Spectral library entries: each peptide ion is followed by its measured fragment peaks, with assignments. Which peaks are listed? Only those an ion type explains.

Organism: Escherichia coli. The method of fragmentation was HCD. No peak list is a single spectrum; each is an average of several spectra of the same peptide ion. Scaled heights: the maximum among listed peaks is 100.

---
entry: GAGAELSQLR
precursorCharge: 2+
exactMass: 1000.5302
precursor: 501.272
mzs: [86.0967, 101.0710, 175.1188, 129.0658, 186.0871, 84.0446, 503.2981, 616.3786, 158.0920, 102.0550, 745.4144]
intensities: [100, 51, 40, 33, 23, 17, 17, 16, 13, 11, 10]
assignment: ["L/I immonium", "a2", "y1", "b2", "b3", "E-H2O immonium", "y4", "y5", "a3", "E immonium", "y6"]
Estimated confidence: 99%

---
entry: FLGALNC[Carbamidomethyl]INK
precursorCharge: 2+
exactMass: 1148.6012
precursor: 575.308
mzs: [120.0808, 86.0966, 233.1645, 129.1022, 261.1572, 84.0810, 889.4546, 147.1126, 275.0806, 318.1809, 130.0862, 133.0430, 648.3119, 534.2679, 171.1126, 143.1179]
intensities: [100, 65, 36, 15, 14, 11, 8, 7, 5, 5, 4, 4, 4, 4, 4, 3]
assignment: ["F immonium", "L/I immonium", "a2", "y1-H2O", "b2", "K-NH3 immonium", "b8", "y1", "NC[Carbamidomethyl] internal", "b3", "y1-NH3", "C(cam) immonium", "y5", "y4", "LG internal", "LG-CO internal"]
Estimated confidence: 99%

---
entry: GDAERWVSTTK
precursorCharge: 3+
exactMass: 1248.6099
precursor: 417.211
mzs: [129.1022, 147.1126, 130.0862, 436.2399, 539.2876, 173.0555, 145.0606, 248.1602, 503.7682, 159.0914, 230.1496, 88.0398, 349.2076, 439.2458]
intensities: [100, 91, 63, 57, 53, 51, 43, 43, 20, 18, 17, 16, 14, 13]
assignment: ["y1-H2O", "y1", "y1-NH3", "y4", "y9(2+)", "b2", "a2", "y2", "y8(2+)", "W immonium", "y2-H2O", "D immonium", "y3", "y7(2+)"]
Estimated confidence: 99%

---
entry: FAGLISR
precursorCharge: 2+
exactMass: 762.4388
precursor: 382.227
mzs: [120.0818, 545.3441, 86.0975, 191.1191, 616.3809, 219.1145, 175.1204, 375.2380, 276.1359, 245.1260, 488.3228, 158.0933, 262.1530, 358.2123, 112.0878]
intensities: [100, 49, 45, 40, 19, 15, 13, 10, 6, 5, 3, 3, 3, 2, 2]
assignment: ["F immonium", "y5", "L/I immonium", "a2", "y6", "b2", "y1", "y3", "b3", "y2-NH3", "y4", "y1-NH3", "y2", "y3-NH3", "R-NH3 immonium"]
Estimated confidence: 99%